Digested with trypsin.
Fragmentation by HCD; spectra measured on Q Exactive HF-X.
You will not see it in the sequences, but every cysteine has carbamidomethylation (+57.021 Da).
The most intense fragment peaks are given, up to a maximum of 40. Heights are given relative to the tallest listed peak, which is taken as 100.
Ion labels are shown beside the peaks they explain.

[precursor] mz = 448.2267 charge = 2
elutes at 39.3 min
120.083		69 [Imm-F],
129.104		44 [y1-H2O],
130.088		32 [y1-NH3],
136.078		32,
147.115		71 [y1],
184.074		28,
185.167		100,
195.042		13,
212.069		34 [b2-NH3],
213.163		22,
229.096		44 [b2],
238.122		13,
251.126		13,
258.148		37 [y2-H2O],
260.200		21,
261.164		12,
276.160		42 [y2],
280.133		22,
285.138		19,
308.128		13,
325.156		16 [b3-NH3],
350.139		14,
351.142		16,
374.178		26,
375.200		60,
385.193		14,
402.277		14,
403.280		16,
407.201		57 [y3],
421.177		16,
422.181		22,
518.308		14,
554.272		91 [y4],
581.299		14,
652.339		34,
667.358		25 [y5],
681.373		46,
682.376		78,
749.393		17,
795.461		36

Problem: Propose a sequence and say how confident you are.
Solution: NNIFMEK [0.99]

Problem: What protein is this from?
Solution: Tyrosine decarboxylase (tdc, A0AAW9K3Z8, Carnobacterium maltaromaticum), residues 358 to 364.

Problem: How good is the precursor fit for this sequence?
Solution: Theory gives m/z 448.2207; the error is then +13.3 ppm.